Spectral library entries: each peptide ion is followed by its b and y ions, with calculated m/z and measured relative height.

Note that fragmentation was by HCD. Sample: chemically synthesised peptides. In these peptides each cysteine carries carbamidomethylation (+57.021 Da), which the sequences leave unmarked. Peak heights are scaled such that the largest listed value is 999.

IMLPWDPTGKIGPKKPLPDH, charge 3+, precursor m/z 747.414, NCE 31
156.077	550	y1+
245.132	999	b2+
271.104	42	y2+
358.216	88	b3+
368.156	317	y3+
481.241	14	y4+
494.782	17	y9++
551.324	19	y10++
578.293	156	y5+
643.883	29	y12++
694.406	21	y13++
706.388	43	y6+
742.933	725	y14++
800.446	330	y15++
834.483	19	y7+
893.486	202	y16++
931.536	49	y8+
942.012	791	y17++
988.557	110	y9+
998.554	110	y18++
1101.641	62	y10+
1286.758	14	y12+
1484.858	50	y14+

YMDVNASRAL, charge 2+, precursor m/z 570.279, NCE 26
132.102	18	y1+
203.139	24	y2+
295.111	211	b2+
359.240	29	y3+
410.138	354	b3+
446.272	145	y4+
469.213	30	b8++
488.748	30	y9++
504.732	33	b9++
509.206	53	b4+
517.309	152	y5+
623.249	17	b5+
631.352	549	y6+
694.286	21	b6+
730.421	241	y7+
845.448	999	y8+
937.420	19	b8+
976.488	145	y9+
1008.457	10	b9+

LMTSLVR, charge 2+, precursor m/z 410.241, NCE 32
175.119	145	y1+
245.132	60	b2+
274.187	39	y2+
346.180	3	b3+
387.271	55	y3+
433.212	7	b4+
474.303	174	y4+
575.351	999	y5+
706.392	297	y6+

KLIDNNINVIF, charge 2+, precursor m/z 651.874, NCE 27
166.086	202	y1+
279.170	312	y2+
355.270	37	b3+
378.239	13	y3+
406.237	71	b7++
463.259	268	b8++
470.297	25	b4+
512.793	289	b9++
584.340	10	b5+
698.383	100	b6+
811.467	149	b7+
925.510	451	b8+
1024.579	999	b9+
1137.663	73	b10+

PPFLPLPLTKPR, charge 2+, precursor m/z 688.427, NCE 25
175.119	12	y1+
195.113	27	b2+
272.172	58	y2+
342.181	154	b3+
455.265	750	b4+
461.298	73	y8++
517.840	50	y9++
552.318	18	b5+
591.374	127	y10++
639.900	764	y11++
665.402	99	b6+
711.451	175	y6+
824.535	21	y7+
921.588	999	y8+
1034.672	90	y9+
1181.740	91	y10+
1278.793	51	y11+

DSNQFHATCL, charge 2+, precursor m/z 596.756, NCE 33
132.102	808	y1+
203.066	426	b2+
292.133	999	y2+
317.109	108	b3+
393.180	67	y3+
445.168	198	b4+
451.194	81	b8++
592.236	59	b5+
601.276	264	y5+
729.295	188	b6+
748.345	320	y6+
800.332	235	b7+
876.403	89	y7+
901.380	266	b8+
990.446	120	y8+
1061.411	101	b9+

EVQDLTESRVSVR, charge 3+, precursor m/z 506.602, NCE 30
175.119	54	y1+
229.118	59	b2+
352.214	181	y6++
361.219	12	y3+
416.735	164	y7++
460.288	16	y4+
467.259	542	y8++
523.801	431	y9++
581.315	999	y10++
645.344	861	y11++
694.878	16	y12++

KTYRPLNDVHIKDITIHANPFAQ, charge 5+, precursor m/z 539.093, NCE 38
147.076	654	y1+
218.114	71	y2+
408.888	80	b10+++
489.281	120	b12+++
494.764	410	b8++
527.623	119	b13+++
544.298	250	b9++
599.000	167	b15+++
612.828	999	b10++
636.695	187	b16+++
669.370	538	b11++
682.381	770	b17+++
706.060	400	b18+++
734.401	169	y13++
744.075	673	b19+++
776.425	198	b20+++
790.931	148	b13++
847.473	143	b14++
897.997	240	b15++
954.539	305	b16++
988.521	530	b8+
1087.589	286	b9+

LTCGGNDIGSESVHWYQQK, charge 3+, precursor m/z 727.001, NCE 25
147.113	11	y1+
215.139	254	b2+
275.171	12	y2+
375.170	36	b3+
403.230	27	y3+
432.191	11	b4+
445.219	33	y6++
489.213	9	b5+
538.270	19	y8++
566.293	66	y4+
646.307	39	y10++
674.818	275	y11++
714.315	10	b14++
718.282	9	b7+
731.360	154	y12++
752.373	72	y5+
788.873	104	y13++
831.367	10	b8+
845.895	77	y14++
874.405	212	y15++
889.432	98	y6+
902.916	838	y16++
975.420	28	b10+
982.931	999	y17++
1033.455	152	y18++
1075.532	32	y8+
1204.575	11	y9+
1348.628	76	y11+
1461.712	12	y12+

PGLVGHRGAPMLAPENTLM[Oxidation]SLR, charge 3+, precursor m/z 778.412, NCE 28
155.081	98	b2+
175.119	97	y1+
268.166	107	b3+
367.234	107	b4+
423.241	71	b9++
471.767	61	b10++
537.287	334	b11++
538.774	871	y9++
574.292	178	y10++
593.829	514	b12++
629.348	999	b13++
635.354	51	y5+
742.396	83	b15++
845.474	113	b9+
850.445	107	y7+
984.001	165	y18++
1033.535	117	y19++
1076.541	648	y9+
1147.578	113	y10+
1186.651	85	b12+
1257.688	299	b13+

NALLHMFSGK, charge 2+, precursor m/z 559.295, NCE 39
147.113	855	y1+
186.087	999	b2+
204.134	418	y2+
291.166	457	y3+
299.171	707	b3+
353.671	413	y6++
410.213	127	y7++
438.235	595	y4+
549.314	117	b5+
569.275	677	y5+
680.355	102	b6+
706.334	642	y6+
819.418	304	y7+
932.502	193	y8+

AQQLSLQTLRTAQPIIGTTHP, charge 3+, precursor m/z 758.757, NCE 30
116.071	111	y1+
200.103	999	b2+
253.130	328	y2+
328.162	797	b3+
354.177	135	y3+
418.237	113	y8++
441.246	181	b4+
455.225	43	y4+
482.267	90	y9++
512.246	300	y5+
528.278	63	b5+
570.330	51	b10++
620.854	64	b11++
625.330	237	y6+
702.902	98	y13++
720.402	234	b13++
738.414	169	y7+
753.425	194	y14++
769.420	51	b7+
817.455	289	y15++
835.467	494	y8+
873.997	174	y16++
910.523	62	b17++
917.513	770	y17++
963.526	64	y9+
974.055	401	y18++
1038.084	579	y19++
1135.611	53	y11+
1240.701	164	b11+
1311.738	62	b12+
1439.797	105	b13+

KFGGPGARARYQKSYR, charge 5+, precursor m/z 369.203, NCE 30
175.119	47	y1+
213.111	9	y3++
276.171	7	b2+
277.158	2	y4++
333.192	10	b3+
338.182	60	y2+
390.214	19	b4+
422.719	6	y6++
425.214	76	y3+
430.567	3	b12+++
433.574	11	y10+++
452.581	181	y11+++
484.932	207	y12+++
500.770	4	y7++
503.939	179	y13+++
522.946	999	y14+++
536.288	20	y8++
553.309	14	y4+
645.347	20	b12++
681.368	6	y5+
844.431	6	y6+